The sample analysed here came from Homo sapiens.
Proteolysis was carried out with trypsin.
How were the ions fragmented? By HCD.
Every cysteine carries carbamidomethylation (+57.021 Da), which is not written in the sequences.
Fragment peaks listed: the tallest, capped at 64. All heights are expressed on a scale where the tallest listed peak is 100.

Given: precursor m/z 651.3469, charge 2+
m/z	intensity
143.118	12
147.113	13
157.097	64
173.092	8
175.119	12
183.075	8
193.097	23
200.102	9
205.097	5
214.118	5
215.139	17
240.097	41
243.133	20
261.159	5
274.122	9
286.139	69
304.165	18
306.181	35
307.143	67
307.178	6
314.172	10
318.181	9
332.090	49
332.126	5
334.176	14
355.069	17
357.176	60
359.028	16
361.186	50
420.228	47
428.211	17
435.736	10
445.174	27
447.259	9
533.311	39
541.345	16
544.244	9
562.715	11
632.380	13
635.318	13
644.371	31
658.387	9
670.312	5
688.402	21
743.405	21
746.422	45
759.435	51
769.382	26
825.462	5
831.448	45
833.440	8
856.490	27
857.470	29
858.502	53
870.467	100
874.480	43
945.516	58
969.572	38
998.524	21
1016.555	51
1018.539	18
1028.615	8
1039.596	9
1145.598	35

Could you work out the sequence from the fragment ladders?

Precursor at m/z 651.3469 and 2+, hence neutral mass 1300.679 Da.

From a start of water plus a proton (19.018), the y ions read from the C-terminal end:
y1 147.113: +128.095 = K
y2 307.143: +160.030 = C(+57.02)
y3 420.228: +113.085 = L/I
y4 533.311: +113.083 = L/I
y5 632.380: +99.069 = V
y6 746.422: +114.042 = N
y7 874.480: +128.058 = Q
y8 945.516: +71.036 = A
y9 1016.555: +71.039 = A
y10 1145.598: +129.043 = E
MH+ - last y ion: 156.09 = possibly R, or G + V (order not shown)

We read the b series from the N-terminus, starting from a proton (1.007):
b(n) 157.097: +156.090 = possibly R, or G + V (order not shown)
b(n) 286.139: +129.042 = E
b(n) 357.176: +71.037 = A
b(n) 428.211: +71.035 = A
b(n) 670.312: +242.101 = possibly N + Q (order not shown)
b(n) 769.382: +99.070 = V

Partial sequence: {156.090}EAAQNVLLCK. Any L could be I.

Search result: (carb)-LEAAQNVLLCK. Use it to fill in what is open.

(carb)-L weighs 156.090, for the gap of 156.090.
Calculated mass 1300.681 Da; observed 1300.679 Da.

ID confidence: 0.99
Explained peaks:
y1: 147.113
b1: 157.097
internal AQ: 200.102
internal NV: 214.118
internal LC: 274.122
b2: 286.139
y2: 307.143
b3: 357.176
y3: 420.228
b4: 428.211
y4: 533.311
y5: 632.380
b6: 670.312
y6: 746.422
b7: 769.382
y7: 874.480
y8: 945.516
y9: 1016.555
y10: 1145.598